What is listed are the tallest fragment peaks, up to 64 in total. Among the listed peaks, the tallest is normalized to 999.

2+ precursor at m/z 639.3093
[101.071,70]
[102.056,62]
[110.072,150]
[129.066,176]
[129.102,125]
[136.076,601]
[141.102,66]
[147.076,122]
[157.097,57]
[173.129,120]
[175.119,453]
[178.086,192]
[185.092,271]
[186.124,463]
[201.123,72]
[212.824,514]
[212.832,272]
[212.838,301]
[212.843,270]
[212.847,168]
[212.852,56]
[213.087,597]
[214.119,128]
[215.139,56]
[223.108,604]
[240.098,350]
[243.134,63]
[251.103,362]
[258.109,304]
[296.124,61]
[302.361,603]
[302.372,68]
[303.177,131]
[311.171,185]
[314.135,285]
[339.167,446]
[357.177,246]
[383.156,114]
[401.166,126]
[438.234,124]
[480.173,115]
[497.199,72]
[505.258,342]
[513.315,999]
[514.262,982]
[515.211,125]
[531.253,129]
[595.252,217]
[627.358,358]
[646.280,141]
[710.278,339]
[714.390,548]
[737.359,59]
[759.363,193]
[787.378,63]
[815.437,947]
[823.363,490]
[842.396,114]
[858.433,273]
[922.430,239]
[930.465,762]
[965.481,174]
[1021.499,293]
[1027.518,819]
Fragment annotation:
101.07,immonium Q
136.08,immonium Y
157.10,internal SP-CO
175.12,y1
185.09,internal SP
213.09,internal PD
223.11,a2
251.10,b2
296.12,internal PDT-H2O
303.18,y2
314.14,internal PDT
401.17,internal SPDT
505.26,y9-H2O²⁺
513.32,y4
514.26,y9²⁺
515.21,internal PDTSN
627.36,y5
714.39,y6
815.44,y7
930.47,y8
1027.52,y9
First choice: YSPDTSNPIQR
Chance of being right: 0.99
Theoretical neutral mass: 1276.6048 Da
Precursor error: -0.6 ppm
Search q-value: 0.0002
Source protein: Alpha/beta hydrolase (JBJ86_12175, A0AAN5PJF8)
Location: 31-41
Measured neutral mass: 1276.604 Da
Order not shown by the fragments: Y1-S2, P8-I9

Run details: Sampled organism(s): Legionella pneumophila. Protein digestion was performed with trypsin. The measurements used Q Exactive as the mass spectrometer and HCD for fragmentation.